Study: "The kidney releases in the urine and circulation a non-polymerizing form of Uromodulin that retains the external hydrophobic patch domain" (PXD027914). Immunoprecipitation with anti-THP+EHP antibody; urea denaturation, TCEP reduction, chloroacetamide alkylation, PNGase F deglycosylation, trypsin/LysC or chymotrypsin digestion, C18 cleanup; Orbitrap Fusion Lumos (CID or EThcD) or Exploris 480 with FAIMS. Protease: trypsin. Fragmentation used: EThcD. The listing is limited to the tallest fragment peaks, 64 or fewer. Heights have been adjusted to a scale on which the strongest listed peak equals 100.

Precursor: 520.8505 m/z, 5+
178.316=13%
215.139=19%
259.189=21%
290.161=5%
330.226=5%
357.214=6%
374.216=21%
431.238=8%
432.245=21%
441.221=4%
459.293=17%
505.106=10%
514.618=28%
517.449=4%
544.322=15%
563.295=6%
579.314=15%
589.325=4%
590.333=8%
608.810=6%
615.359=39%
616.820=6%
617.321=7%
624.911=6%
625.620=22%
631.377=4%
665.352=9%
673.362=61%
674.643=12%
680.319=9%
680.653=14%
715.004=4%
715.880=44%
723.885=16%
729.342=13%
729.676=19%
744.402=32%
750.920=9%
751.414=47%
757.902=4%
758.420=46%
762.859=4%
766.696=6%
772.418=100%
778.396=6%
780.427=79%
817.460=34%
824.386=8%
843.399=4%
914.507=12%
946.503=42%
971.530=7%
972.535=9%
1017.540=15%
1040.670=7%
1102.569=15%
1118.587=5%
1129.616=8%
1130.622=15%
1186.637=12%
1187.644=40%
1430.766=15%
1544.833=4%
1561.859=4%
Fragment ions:
ion	m/z
y4	432.245
y5	579.314
y5++	290.161
z5	563.295
z13++	762.859
z20+++	766.696
b11++	608.810
b17+++	625.620
b18+++	674.643
c4	441.221
c7	778.396
c11++	617.321
c18+++	680.319
c19+++	729.342
c22+++	824.386
prec-NH3^5	517.449
c18+++ isotope	680.653
c19+++ isotope	729.676
Leading candidate: GTQHHVTMPARDALEDDFFEVGK, probability 0.90
Modifications: none; Calculated monoisotopic mass: 2599.2125 Da; Error: +1.4 ppm; Explained intensity: 16%; Bonds covered: 9 of 22; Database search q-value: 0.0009; Precursor neutral mass: 2599.216 Da; Order taken from the database: G1-Q3, H5-T7, M8-A10, D12-D17, E20-G22